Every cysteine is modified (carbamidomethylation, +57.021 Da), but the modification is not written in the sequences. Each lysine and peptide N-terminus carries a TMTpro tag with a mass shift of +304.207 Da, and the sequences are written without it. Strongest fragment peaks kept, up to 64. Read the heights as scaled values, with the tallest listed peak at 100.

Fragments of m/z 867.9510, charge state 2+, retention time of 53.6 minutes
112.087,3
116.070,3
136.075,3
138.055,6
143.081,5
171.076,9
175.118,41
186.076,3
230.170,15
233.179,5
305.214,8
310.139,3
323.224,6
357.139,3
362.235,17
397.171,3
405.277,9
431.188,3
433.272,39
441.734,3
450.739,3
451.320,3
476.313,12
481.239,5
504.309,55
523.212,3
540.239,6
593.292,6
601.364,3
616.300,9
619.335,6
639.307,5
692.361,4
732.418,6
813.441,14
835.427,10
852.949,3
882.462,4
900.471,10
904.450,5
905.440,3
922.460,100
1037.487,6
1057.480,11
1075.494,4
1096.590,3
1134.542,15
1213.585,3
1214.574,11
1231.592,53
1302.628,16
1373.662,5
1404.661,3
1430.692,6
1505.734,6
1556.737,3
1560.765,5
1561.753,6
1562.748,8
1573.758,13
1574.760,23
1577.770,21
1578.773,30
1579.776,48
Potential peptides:
1. GAAPPDSPVVYSDR - high
Modified residues: only the fixed ones; Intensity explained: 64%; Bonds covered: 10 of 13; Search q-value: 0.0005; Source protein: LIM and cysteine-rich domains protein 1 (LMCD1, Q9NZU5); Species: Homo sapiens; Precursor neutral mass: 1733.887 Da; Residues the ladder does not order: P8-V9, Y11-D13
Explained peaks: 922.460 is y8, 504.309 is b3, 1231.592 is y11, 175.118 is y1, 433.272 is b2, 362.235 is b1, 1302.628 is y12, 1134.542 is y10, 813.441 is b6, 476.313 is a3, 1214.574 is y11-NH3, 900.471 is b7, 835.427 is y7, 405.277 is a2, 616.300 is y11++, 305.214 is tag ion, 1037.487 is y9, 593.292 is internal PPDSPV, 540.239 is y4, 639.307 is y5, 1373.662 is y13, 904.450 is y8-H2O, 143.081 is internal AA, 882.462 is b7-H2O, 397.171 is internal PPDS, 1096.590 is b9, 1213.585 is y11-H2O, 905.440 is y8-NH3, 136.075 is imm Y, 112.087 is imm R-NH3, 523.212 is y4-NH3, 310.139 is internal PPD, 601.364 is b4

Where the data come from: organism=Homo sapiens. The protease used was trypsin. Note that the data were acquired on Orbitrap Exploris 480 with HCD fragmentation.